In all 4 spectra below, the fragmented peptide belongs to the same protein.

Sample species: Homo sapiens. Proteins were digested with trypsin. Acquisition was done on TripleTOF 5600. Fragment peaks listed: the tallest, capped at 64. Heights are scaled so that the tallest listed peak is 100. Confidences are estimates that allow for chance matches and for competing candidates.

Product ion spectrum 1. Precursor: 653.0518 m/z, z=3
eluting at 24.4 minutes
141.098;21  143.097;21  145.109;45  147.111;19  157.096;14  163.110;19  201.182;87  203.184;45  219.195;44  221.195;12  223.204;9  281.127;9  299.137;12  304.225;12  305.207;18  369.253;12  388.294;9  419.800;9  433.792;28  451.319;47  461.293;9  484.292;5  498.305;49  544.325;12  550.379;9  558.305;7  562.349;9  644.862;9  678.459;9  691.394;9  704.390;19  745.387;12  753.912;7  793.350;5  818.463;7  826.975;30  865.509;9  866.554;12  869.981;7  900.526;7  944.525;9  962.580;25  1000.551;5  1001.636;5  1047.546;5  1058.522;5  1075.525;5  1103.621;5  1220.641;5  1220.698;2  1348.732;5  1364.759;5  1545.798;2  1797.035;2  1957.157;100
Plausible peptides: {"[+304.2054]-K[+304.2054]EEPSNNVK[+304.2054]": "very high"}
Assigned peaks: 369.253 b1 2+, 451.319 y1, 498.305 b3 2+, 550.379 y2, 704.390 b7 2+, 753.912 b8 2+, 865.509 y5, 866.554 b2, 1220.641 y8, 1957.157 prec

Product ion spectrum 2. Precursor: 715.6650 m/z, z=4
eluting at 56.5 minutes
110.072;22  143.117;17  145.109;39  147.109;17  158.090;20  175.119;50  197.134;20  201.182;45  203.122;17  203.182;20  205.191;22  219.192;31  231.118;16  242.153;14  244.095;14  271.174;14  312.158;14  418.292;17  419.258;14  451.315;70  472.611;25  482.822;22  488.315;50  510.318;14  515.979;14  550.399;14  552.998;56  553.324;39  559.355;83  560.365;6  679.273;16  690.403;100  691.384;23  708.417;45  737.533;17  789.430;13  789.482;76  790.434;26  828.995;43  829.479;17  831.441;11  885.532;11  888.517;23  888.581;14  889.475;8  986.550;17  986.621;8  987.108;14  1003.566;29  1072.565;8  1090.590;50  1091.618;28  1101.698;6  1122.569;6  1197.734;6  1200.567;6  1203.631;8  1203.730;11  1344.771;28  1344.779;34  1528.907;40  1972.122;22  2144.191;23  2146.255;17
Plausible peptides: {"[+304.2054]-K[+304.2054]VQHQDALQISDVVMASLLR": "very high"}
Assigned peaks: 110.072 immonium H, 158.090 y1-NH3, 175.119 y1, 203.122 int. VM-CO, 231.118 int. VM, 244.095 int. QD, 271.174 y2-NH3, 472.611 b7 3+, 482.822 b3 2+, 488.315 y4, 552.998 b9 3+, 559.355 y5, 690.403 y6, 708.417 b7 2+, 828.995 b9 2+, 885.532 b10 2+, 888.517 y8, 986.550 b12 2+, 1003.566 y9, 1072.565 y10-H2O, 1090.590 y10, 1101.698 b4, 1344.779 b6, 1528.907 b8, 1972.122 b12

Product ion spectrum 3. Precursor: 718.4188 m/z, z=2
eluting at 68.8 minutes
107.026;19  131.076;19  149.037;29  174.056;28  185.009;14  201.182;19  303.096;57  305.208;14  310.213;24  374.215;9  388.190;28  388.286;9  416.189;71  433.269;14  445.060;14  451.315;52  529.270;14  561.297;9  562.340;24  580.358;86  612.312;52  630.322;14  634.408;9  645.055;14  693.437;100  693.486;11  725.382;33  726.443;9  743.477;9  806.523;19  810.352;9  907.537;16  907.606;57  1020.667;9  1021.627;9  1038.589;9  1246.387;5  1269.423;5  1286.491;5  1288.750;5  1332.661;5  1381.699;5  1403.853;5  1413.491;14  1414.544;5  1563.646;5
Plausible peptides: {"[+42.0106]-MELITILEK[+304.2054]": "very high"}
Assigned peaks: 174.056 b1, 303.096 b2, 305.208 cleaved tag, 388.190 a3, 416.189 b3, 451.315 y1, 529.270 b4, 562.340 y2-H2O, 580.358 y2, 612.312 b5-H2O, 630.322 b5, 693.437 y3, 725.382 b6-H2O, 806.523 y4, 1020.667 y6

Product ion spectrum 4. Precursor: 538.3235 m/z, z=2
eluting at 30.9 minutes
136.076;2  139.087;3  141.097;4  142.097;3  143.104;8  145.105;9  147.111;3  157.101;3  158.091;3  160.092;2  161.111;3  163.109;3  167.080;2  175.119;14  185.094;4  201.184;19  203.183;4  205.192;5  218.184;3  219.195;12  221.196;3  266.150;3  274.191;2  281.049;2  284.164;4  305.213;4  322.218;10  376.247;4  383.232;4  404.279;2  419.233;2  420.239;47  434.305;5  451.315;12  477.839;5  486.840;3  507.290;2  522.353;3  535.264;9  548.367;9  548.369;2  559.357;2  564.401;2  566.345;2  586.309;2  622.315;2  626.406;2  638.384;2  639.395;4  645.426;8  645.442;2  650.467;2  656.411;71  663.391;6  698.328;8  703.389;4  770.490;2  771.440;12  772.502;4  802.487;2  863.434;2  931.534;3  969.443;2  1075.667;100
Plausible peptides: {"[+304.2054]-DPSVVVR": "very high"}
Assigned peaks: 158.091 y1-NH3, 175.119 y1, 266.150 int. PSV-H2O, 274.191 y2, 284.164 int. PSV, 305.213 cleaved tag, 383.232 int. PSVV, 420.239 b1, 559.357 y5, 586.309 b3-H2O, 656.411 y6, 703.389 b4

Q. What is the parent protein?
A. Importin subunit beta-1 (KPNB1, Q14974).

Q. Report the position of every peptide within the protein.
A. MELITILEK (1-9), KEEPSNNVK (183-191), DPSVVVR (419-425), KVQHQDALQISDVVMASLLR (594-613).

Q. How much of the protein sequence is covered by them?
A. The coverage comes to 45 of 876 residues, or 5%.